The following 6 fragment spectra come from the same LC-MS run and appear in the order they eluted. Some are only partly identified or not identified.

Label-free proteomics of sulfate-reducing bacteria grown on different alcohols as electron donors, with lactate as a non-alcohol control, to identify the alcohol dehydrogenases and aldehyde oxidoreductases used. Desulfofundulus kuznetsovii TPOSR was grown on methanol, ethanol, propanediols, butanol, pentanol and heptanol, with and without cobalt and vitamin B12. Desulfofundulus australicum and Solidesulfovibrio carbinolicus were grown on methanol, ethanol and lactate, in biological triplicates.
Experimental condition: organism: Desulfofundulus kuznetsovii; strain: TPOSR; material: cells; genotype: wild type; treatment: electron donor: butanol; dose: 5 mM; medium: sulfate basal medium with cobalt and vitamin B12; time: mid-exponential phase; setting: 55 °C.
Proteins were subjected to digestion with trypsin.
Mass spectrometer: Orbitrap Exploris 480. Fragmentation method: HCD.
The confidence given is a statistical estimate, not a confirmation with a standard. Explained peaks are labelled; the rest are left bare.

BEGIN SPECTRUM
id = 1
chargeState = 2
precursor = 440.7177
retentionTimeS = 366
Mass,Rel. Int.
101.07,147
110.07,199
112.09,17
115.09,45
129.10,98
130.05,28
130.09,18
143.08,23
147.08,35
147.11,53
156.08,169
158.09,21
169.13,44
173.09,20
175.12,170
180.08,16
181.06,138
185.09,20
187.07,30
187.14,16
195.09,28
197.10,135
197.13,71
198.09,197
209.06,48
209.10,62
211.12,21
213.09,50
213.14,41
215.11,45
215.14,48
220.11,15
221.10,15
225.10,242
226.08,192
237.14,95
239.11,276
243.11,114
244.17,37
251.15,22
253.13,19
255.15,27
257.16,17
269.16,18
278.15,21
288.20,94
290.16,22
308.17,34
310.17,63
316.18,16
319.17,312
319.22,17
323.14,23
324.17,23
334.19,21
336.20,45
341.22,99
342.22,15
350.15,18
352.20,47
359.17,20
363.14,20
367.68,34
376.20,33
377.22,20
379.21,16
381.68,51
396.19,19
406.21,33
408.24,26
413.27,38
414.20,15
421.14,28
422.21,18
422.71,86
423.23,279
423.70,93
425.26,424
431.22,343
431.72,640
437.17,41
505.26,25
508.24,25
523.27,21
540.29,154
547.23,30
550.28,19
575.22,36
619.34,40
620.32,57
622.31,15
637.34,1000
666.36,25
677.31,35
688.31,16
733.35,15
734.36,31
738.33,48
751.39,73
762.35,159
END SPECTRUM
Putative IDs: no confident match

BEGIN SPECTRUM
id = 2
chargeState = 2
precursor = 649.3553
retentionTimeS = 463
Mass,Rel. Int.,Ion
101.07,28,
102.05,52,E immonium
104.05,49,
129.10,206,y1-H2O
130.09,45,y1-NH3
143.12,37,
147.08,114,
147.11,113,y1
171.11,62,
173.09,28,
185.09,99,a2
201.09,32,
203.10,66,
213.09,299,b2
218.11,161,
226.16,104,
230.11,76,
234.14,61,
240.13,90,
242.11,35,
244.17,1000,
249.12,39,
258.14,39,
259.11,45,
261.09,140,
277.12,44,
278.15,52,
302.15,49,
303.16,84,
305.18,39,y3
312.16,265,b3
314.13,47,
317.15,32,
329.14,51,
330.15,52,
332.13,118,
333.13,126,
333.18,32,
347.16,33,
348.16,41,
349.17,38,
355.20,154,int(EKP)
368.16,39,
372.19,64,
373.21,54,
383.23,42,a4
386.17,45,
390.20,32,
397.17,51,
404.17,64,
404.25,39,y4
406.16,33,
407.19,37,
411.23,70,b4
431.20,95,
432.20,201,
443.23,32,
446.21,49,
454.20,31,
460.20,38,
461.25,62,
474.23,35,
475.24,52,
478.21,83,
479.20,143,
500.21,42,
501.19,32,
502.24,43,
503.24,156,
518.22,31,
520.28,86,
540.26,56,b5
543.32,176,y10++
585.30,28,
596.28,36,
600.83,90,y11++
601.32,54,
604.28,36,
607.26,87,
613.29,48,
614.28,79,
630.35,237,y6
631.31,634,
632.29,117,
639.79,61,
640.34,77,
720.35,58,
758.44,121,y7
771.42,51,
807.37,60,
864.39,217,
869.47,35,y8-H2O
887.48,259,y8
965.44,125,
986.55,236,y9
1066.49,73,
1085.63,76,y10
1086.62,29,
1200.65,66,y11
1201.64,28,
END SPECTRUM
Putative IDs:
1) PDVVEKPEVGTK (prob. 99%)

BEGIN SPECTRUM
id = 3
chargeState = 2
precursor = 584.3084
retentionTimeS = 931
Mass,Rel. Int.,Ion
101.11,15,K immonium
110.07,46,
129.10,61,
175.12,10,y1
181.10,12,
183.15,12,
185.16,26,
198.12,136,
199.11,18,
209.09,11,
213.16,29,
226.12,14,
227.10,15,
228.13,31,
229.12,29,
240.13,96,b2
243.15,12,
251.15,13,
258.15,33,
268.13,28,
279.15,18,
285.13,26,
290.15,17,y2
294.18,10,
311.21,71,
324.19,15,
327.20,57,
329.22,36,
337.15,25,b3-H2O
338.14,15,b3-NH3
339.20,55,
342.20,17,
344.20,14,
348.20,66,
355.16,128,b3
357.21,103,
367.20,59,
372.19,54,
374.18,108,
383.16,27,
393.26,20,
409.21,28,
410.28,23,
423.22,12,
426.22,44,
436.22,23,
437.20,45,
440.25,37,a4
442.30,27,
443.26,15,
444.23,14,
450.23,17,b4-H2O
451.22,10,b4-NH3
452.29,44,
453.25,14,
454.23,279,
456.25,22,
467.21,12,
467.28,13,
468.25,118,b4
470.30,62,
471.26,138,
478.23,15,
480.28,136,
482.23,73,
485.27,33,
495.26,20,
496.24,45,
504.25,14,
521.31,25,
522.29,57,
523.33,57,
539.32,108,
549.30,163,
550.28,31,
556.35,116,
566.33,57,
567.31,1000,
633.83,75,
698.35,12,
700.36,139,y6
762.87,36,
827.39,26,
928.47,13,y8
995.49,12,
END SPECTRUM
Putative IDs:
1) [-17.0265]-QKDLPVVDDR (prob. 85%)
2) none of these (prob. 15%)

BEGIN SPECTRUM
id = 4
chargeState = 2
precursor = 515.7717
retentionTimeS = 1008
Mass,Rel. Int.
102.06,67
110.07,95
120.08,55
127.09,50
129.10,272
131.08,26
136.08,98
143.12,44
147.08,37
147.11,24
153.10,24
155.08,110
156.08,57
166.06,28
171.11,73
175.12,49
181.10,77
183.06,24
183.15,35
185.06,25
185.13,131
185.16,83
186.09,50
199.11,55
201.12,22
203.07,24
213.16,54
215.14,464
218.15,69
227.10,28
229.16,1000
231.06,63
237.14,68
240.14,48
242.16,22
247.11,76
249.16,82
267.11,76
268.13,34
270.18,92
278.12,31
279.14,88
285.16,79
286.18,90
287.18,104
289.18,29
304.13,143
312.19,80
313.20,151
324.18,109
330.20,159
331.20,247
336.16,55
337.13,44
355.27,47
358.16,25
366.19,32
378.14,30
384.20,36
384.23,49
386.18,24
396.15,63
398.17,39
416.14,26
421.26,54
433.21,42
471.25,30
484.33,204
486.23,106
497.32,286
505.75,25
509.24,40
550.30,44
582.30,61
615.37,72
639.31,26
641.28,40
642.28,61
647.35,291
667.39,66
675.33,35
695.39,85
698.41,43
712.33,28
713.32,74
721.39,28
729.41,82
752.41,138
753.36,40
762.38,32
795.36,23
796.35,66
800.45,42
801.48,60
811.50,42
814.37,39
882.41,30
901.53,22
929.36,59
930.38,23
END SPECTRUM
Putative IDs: unknown

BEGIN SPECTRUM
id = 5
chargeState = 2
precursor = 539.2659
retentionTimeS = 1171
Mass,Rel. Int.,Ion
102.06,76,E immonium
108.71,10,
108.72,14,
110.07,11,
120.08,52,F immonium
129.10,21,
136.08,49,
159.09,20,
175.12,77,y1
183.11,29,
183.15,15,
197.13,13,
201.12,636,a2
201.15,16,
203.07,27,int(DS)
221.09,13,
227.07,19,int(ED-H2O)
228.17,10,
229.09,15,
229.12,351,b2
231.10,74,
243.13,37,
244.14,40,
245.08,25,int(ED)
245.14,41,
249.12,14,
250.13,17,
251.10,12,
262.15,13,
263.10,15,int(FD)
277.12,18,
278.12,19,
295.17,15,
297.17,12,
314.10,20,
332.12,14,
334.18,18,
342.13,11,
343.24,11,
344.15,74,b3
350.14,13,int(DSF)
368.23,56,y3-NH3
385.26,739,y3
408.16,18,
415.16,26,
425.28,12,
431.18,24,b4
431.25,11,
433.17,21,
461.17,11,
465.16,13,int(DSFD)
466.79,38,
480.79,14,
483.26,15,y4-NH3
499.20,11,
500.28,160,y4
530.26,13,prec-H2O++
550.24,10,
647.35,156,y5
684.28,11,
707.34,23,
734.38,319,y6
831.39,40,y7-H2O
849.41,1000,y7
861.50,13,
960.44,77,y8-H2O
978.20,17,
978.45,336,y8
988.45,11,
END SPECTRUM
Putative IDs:
1) VEDSFDPIR (prob. 98%)

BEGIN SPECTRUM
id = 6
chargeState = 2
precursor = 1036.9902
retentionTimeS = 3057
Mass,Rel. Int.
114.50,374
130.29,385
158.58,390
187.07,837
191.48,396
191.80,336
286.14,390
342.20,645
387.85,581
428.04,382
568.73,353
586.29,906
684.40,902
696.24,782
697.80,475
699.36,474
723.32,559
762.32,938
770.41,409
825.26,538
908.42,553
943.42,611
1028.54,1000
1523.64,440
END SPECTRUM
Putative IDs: unassigned